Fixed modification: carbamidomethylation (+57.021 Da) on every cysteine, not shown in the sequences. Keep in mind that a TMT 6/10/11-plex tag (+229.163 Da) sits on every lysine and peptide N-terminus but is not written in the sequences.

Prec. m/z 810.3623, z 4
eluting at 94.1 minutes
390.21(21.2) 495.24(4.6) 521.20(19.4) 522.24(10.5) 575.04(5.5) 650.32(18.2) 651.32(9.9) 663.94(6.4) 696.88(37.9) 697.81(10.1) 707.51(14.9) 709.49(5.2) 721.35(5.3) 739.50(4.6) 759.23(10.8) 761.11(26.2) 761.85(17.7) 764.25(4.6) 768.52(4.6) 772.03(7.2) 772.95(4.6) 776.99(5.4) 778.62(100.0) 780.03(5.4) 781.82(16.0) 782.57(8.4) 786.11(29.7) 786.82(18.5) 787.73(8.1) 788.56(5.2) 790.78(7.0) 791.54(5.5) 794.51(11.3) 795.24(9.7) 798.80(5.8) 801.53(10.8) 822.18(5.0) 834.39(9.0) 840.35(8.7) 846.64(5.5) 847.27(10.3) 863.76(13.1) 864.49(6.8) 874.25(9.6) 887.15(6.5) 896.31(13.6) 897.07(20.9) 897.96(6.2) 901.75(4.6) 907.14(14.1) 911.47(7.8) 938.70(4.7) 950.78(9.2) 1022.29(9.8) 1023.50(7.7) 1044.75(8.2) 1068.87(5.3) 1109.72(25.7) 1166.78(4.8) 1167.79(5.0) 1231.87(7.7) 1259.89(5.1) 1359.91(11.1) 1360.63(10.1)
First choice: KLSSNCSGVEGDVT(ph)DEDEGAEMSQR (0.90) or KLSSNCS(ph)GVEGDVTDEDEGAEMSQR (0.05)
Theoretical neutral mass: 3237.4209 Da; Precursor error: -0.2 ppm; Share of listed intensity explained: 46%; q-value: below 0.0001; Neutral mass: 3237.420 Da
Ion assignments (first sequence):
| m/z | ion |
|---|---|
| 390.21 | y3 |
| 521.20 | y4 |
| 650.32 | y5 |
| 721.35 | y6 |
| 778.62 | y7 |
| 1022.29 | y9 |
| 575.04 | b6²⁺ |
| 696.88 | b9²⁺ |
| 761.11 | b10²⁺ |
| 847.27 | b12²⁺ |
| 896.31 | b13²⁺ |
| 1044.75 | b15²⁺ |
| 1166.78 | b17²⁺ |
| 1259.89 | b19²⁺ |
| 1359.91 | b21²⁺ |
| 782.57 | y14-H3PO4²⁺ |
| 786.11 | precursor-H3PO4⁴⁺ |
| 651.32 | y5+i |

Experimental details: The specimen is from Mus musculus. The study asks how striatal RasGRP1 contributes to L-DOPA-induced dyskinesia in a 6-hydroxydopamine lesioned mouse model of Parkinson disease. Striatum from wild type and RasGRP1 knockout mice treated with L-DOPA was analysed by TMT-labelled phosphoproteomics, with both genotypes multiplexed in each plex. Experimental condition: material: striatum; treatment: L-DOPA; extract: phosphopeptide enrichment (Fe-NTA). The protease used was trypsin. The spectra come from Orbitrap Fusion, and fragmentation was by CID. Fragments were measured at unit resolution, so match them within 0.5 m/z.